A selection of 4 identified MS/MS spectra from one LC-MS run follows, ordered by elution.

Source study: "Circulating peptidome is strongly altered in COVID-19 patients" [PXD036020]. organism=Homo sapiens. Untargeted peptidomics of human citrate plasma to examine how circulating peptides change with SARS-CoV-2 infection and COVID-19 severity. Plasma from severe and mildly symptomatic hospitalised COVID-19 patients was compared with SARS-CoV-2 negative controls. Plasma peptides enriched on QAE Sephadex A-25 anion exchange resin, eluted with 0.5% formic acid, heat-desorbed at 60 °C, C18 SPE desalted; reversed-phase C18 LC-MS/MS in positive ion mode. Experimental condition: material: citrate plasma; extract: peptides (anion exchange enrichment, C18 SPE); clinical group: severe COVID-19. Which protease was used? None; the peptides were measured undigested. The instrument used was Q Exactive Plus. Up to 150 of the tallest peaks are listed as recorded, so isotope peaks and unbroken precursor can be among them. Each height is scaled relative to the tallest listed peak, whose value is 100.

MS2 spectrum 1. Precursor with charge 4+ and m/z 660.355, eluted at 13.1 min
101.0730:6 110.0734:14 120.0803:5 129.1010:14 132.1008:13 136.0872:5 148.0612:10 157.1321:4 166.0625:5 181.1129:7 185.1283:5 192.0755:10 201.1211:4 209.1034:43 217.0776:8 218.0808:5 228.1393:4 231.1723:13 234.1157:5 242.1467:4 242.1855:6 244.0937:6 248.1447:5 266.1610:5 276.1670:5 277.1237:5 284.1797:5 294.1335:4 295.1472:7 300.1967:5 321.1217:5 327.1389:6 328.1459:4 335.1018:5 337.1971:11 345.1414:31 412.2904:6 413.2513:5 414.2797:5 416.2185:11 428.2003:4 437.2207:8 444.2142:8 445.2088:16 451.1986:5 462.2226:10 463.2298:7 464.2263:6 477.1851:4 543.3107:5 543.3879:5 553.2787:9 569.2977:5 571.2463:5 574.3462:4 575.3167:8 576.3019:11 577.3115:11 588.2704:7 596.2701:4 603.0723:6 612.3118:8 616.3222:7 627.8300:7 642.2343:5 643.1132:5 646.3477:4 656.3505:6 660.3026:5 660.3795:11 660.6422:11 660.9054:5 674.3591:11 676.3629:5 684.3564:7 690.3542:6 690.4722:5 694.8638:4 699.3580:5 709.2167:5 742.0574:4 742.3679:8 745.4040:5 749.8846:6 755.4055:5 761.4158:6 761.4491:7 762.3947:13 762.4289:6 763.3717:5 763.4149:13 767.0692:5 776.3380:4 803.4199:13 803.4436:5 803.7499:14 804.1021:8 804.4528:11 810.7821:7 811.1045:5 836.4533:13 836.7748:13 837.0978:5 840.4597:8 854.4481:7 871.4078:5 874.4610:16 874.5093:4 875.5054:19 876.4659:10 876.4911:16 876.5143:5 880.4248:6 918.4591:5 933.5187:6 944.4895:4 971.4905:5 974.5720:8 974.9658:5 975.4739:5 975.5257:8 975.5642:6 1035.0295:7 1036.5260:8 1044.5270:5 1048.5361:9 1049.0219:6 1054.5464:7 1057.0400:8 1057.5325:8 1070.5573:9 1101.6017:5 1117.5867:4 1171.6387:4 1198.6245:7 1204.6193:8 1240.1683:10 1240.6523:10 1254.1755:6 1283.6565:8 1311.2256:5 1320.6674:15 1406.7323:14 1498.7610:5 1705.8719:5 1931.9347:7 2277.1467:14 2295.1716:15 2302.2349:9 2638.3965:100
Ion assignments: parent+ 2638.3965; b2+ 209.1034; b20+ 2295.1716; b20-H2O+ 2277.1467; imm H 110.0734; b21+++ M+1 803.7499; b12+ 1406.7323; y1+ 132.1008; y2+ 231.1723; b21+++ 803.4199; b22+++ 836.4533; b22+++ M+1 836.7748; b3+ 337.1971; y12++ 674.3591; b18++ 1048.5361; y20+ 2302.2349; b5+ 553.2787; internal-EVAH 437.2207; b21++ 1204.6193; b16+++ 612.3118; b17-NH3+ 1931.9347; a2+ 181.1129; y18-NH3++ 1035.0295; y21+++ 810.7821; b22++ 1254.1755; y8+ 933.5187; internal-KALV 412.2904; b18++ M+1 1049.0219; imm F 120.0803; y5+ 543.3879; b15+++ 569.2977; y21+++ M+1 811.1045; b17++ M+1 975.4739; y6+ 690.4722; y10-H2O+ 1101.6017; b18+++ 699.3580; y14-NH3++ 803.4436; b22+++ M+2 837.0978; b17++ 974.9658; b15+ 1705.8719; b19+++ 742.0574; b11++ 646.3477; b12-H2O++ 694.8638
Ranked matches: {"AHKSEVAHRFKDLGEENFKALVL": 0.99}

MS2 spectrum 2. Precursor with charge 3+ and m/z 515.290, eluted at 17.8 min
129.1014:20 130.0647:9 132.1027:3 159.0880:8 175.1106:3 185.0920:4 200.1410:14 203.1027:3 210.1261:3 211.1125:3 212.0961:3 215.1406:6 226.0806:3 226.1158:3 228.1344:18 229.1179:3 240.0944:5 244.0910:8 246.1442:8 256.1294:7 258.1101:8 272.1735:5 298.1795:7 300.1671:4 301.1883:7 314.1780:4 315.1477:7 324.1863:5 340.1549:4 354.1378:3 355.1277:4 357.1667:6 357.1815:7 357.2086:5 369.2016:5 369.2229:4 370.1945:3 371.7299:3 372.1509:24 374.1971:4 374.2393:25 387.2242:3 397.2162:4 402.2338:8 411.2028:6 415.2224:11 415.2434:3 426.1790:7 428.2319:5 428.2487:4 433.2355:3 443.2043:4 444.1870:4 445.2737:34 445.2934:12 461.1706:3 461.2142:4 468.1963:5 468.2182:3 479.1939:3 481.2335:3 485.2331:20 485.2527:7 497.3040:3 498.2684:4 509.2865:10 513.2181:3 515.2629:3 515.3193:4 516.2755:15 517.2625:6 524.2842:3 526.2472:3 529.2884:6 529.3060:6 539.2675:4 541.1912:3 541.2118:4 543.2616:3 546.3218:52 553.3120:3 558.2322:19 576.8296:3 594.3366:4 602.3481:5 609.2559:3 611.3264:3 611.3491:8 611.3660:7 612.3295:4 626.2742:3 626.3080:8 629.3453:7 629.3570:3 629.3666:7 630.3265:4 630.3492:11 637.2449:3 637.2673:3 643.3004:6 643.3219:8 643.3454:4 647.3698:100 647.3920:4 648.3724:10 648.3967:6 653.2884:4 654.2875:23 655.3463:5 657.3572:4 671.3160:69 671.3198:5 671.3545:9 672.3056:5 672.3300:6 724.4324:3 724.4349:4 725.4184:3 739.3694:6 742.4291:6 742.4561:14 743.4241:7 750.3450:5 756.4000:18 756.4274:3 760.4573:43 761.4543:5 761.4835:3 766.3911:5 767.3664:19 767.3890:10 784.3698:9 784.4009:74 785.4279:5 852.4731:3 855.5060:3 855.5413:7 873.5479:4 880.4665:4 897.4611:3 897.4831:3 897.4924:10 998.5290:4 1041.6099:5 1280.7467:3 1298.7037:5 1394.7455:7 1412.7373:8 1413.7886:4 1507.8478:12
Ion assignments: y6+ 647.3698; b6+ 784.4009; b5+ 671.3160; y5+ 546.3218; y7+ 760.4573; y4+ 445.2737; y3+ 374.2393; internal-NEQ 372.1509; b5-NH3+ 654.2875; b4+ 485.2331; b6-NH3+ 767.3664; internal-NEQW 558.2322; a6+ 756.4000; b2+ 228.1344; a2+ 200.1410; y7-H2O+ 742.4561; internal-TAKN 415.2224; y6-NH3+ 630.3492; parent-H2O+++ 509.2865; b7+ 897.4924; y6+ M+1 648.3724; y2+ 246.1442; internal-EQ 258.1101; b12+ 1412.7373; internal-NE 244.0910; internal-TTAK 402.2338; a5+ 643.3219; y8-H2O+ 855.5413; y7-NH3+ 743.4241; internal-QW 315.1477; internal-EQW-H2O 426.1790; internal-TAK 301.1883; b3+ 357.1815; y6-H2O+ 629.3666; b12-H2O+ 1394.7455; internal-LT 215.1406; y5-NH3+ 529.3060; b11+ 1298.7037; y9-H2O+ 1041.6099; y3-NH3+ 357.2086; b6-H2O+ 766.3911; internal-WL-CO 272.1735; internal-EQ-H2O 240.0944; y6++ 324.1863; internal-QWL 428.2319; y7+ M+1 761.4543; b4-NH3+ 468.1963; y10++ 594.3366; y8+ 873.5479; b5-H2O+ 653.2884; internal-AKN 314.1780; b7-NH3+ 880.4665; internal-WL 300.1671; internal-EQW 444.1870; internal-TT-H2O 185.0920; b8+ 998.5290; b3-NH3+ 340.1549; y4-NH3+ 428.2487; internal-LTTA 387.2242; internal-TT 203.1027; internal-TT-CO 175.1106; y7-H2O++ 371.7299; internal-NE-H2O 226.0806; internal-NEQ-H2O 354.1378; b2-H2O+ 210.1261; y2-NH3+ 229.1179; y1+ 132.1027; b2-NH3+ 211.1125
Ranked matches: {"INEQWLLTTAKNL": 0.99}

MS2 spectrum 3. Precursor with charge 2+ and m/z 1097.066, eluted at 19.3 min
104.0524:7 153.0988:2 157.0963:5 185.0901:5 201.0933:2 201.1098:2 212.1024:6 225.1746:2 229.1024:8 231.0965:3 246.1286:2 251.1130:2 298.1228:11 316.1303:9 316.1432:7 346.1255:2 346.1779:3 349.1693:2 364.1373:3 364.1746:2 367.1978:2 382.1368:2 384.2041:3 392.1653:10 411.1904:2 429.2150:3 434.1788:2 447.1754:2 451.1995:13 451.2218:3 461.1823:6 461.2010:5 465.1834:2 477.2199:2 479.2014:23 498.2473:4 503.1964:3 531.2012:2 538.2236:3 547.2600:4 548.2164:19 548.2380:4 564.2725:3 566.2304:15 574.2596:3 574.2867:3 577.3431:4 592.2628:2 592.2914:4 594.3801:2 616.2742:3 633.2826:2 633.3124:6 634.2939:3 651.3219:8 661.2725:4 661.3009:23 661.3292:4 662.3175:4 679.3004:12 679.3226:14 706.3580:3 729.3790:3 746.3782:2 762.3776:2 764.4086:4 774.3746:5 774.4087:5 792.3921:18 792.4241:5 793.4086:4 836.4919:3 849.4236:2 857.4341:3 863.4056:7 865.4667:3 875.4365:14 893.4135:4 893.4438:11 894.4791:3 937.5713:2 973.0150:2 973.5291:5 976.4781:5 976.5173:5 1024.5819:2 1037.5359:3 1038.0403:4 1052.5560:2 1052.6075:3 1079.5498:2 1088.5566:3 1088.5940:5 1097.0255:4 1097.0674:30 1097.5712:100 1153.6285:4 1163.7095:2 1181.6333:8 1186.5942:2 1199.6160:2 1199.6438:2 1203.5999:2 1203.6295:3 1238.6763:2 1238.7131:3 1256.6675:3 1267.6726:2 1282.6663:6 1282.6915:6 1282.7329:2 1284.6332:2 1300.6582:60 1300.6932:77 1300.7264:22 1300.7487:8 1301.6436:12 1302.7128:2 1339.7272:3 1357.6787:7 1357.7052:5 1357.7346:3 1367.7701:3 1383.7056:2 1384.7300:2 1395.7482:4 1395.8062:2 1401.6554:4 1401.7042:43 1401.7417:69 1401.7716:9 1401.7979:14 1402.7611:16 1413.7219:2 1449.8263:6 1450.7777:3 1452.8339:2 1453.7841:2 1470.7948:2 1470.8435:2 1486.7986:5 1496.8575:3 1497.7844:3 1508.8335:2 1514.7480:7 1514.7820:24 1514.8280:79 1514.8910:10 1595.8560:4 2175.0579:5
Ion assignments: y13+ 1514.8280; y11+ 1300.6582; y12+ 1401.7042; parent++ 1097.0674; b6-H2O+ 661.3009; b4+ 479.2014; b5-H2O+ 548.2164; b7+ 792.3921; b5+ 566.2304; b6+ 679.3226; b8-H2O+ 875.4365; a4+ 451.1995; b3-H2O+ 298.1228; b8+ 893.4438; internal-PMY 392.1653; b3+ 316.1303; a6+ 651.3219; internal-PM 229.1024; imm M 104.0524; y7+ 863.4056; y11-H2O+ 1282.6663; b4-H2O+ 461.1823; internal-PN 212.1024; y8+ 976.4781; a2+ 157.0963; b17++ M+1 973.5291; b13+ 1486.7986; b2+ 185.0901; b7-H2O+ 774.3746; b18++ M+1 1038.0403; b7+ M+1 793.4086; y2-H2O+ 231.0965; b18++ 1037.5359; y13-NH3+ 1497.7844; a5+ 538.2236; parent-NH3++ 1088.5566; y10+ 1203.6295; y12-H2O+ 1383.7056; y4-H2O+ 447.1754; y12-NH3+ 1384.7300; y15-NH3++ 849.4236; b17++ 973.0150; internal-ESE 346.1255; y10-NH3+ 1186.5942; y4+ 465.1834; b11-H2O+ 1199.6160; internal-MYS 382.1368
Ranked matches: {"SPMYSIITPNILRLESEET": 0.99}

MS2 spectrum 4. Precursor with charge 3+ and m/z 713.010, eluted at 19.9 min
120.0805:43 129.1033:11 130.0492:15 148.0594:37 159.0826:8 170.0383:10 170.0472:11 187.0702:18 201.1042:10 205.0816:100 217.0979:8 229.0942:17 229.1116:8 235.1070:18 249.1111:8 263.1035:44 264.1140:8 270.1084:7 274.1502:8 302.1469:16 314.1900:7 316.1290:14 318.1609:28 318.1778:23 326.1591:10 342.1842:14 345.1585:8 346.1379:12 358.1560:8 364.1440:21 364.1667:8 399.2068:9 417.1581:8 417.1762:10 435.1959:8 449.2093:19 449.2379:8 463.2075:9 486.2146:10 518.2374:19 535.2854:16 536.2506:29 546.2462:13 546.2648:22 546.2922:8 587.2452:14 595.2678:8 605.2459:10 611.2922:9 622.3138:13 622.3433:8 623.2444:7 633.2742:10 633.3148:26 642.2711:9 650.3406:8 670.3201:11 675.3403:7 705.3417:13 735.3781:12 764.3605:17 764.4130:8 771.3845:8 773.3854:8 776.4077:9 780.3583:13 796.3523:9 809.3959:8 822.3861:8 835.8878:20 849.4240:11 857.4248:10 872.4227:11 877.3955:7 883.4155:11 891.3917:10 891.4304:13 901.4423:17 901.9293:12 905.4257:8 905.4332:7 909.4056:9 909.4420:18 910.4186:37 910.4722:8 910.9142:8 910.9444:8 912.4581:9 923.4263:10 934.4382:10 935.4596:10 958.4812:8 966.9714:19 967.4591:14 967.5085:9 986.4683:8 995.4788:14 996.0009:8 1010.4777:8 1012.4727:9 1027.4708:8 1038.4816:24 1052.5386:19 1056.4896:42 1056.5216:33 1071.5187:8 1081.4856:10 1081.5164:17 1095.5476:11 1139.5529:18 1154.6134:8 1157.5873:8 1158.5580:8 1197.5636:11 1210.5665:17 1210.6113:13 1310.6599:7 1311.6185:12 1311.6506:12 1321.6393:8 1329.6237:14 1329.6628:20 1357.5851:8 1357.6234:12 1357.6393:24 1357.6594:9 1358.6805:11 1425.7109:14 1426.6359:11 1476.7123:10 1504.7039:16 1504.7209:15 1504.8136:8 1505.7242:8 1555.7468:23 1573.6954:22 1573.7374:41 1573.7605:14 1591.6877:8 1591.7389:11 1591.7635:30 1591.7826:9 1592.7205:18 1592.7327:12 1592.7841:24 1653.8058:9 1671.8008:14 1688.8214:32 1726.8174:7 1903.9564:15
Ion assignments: y2+ 205.0816; b2+ 263.1035; imm F 120.0805; b10+ 1056.4896; b15-H2O+ 1573.7374; y1+ 148.0594; b17++ 910.4186; b16+ 1688.8214; internal-PGFFS 536.2506; y3+ 318.1609; b13+ 1357.6393; b10-H2O+ 1038.4816; y5+ 546.2648; b3+ 364.1440; b16-H2O++ 835.8878; y4+ 449.2093; b18++ 966.9714; a2+ 235.1070; b9+ 909.4420; b15+ M+1 1592.7205; y2-H2O+ 187.0702; b12+ 1210.5665; y10+ 1081.5164; b17-H2O++ 901.4423; b14+ 1504.7039; internal-FPG 302.1469; y1-H2O+ 130.0492; internal-SPM 316.1290; b16-NH3+ 1671.8008; internal-PML 342.1842; b18++ M+1 967.4591; y12+ 1329.6237; b19++ 995.4788; b9-H2O+ 891.4304; y7+ 780.3583; y12-H2O+ 1311.6185; b3-H2O+ 346.1379; b17-NH3++ 901.9293; b13-H2O++ 670.3201; b15+ 1591.7389; y6+ 633.2742; b6-H2O+ 605.2459; b4-H2O+ 417.1762; a14+ 1476.7123; b15++ 796.3523; y8-H2O+ 909.4056; internal-FSPM 463.2075; internal-PMLG 399.2068; a6+ 595.2678; b4+ 435.1959; b17++ M+1 910.9142; b18-NH3++ 958.4812; b14+ M+1 1505.7242; b19-H2O++ 986.4683; b6+ 623.2444
Ranked matches: {"FDTASTGKTFPGFFSPMLGE": 0.99}